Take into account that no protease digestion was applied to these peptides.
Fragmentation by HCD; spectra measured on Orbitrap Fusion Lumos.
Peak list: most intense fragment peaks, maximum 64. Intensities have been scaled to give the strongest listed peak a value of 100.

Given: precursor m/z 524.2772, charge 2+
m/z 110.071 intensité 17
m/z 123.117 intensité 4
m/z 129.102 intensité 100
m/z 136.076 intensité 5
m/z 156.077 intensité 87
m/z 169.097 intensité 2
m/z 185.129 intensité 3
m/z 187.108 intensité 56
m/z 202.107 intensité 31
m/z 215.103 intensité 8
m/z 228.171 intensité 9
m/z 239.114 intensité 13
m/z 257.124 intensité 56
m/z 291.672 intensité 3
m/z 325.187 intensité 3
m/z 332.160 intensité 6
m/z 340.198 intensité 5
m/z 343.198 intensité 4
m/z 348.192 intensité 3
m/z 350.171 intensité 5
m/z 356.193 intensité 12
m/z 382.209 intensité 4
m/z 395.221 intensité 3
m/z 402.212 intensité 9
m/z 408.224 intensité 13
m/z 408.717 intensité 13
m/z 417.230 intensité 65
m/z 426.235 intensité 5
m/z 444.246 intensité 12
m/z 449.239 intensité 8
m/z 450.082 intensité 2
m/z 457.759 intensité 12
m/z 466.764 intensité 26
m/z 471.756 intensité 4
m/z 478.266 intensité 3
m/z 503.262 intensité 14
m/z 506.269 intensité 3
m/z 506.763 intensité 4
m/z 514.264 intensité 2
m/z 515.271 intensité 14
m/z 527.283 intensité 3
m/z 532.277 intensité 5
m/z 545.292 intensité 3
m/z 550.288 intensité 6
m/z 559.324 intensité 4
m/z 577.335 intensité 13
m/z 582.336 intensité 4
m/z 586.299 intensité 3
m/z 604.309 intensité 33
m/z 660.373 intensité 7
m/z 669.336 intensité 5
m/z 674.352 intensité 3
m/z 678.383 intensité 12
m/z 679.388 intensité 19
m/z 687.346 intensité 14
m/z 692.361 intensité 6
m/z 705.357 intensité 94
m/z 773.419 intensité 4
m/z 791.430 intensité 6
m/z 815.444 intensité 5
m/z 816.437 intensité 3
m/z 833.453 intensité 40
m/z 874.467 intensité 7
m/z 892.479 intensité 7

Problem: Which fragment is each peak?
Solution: 156.077 (y1 +H); 257.124 (y2 +T); 356.193 (y3 +V); 503.262 (y4 +F); 604.309 (y5 +T); 705.357 (y6 +T); 833.453 (y7 +K); 417.230 (y7(2+)); 466.764 (y8(2+) +V); 215.103 (b2 +DV); 343.198 (b3 +K); 444.246 (b4 +T); 545.292 (b5 +T); 692.361 (b6 +F); 791.430 (b7 +V); 892.479 (b8 +T); 239.114 (y2-18); 586.299 (y5-18); 687.346 (y6-18); 815.444 (y7-18); 408.224 (y7-18(2+)); 408.717 (y7-17(2+)); 457.759 (y8-18(2+)); 325.187 (b3-18); 426.235 (b4-18); 527.283 (b5-18); 674.352 (b6-18); 773.419 (b7-18); 874.467 (b8-18); 187.108 (a2); 515.271 (prec-18(2+)); 228.171 (internal VK); 332.160 (internal TTF-18); 348.192 (internal TFV); 350.171 (internal TTF); 449.239 (internal TTFV); 478.266 (internal KTTF); 110.071 (imm H)

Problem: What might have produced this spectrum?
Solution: DVKTTFVTH [firm, 99%]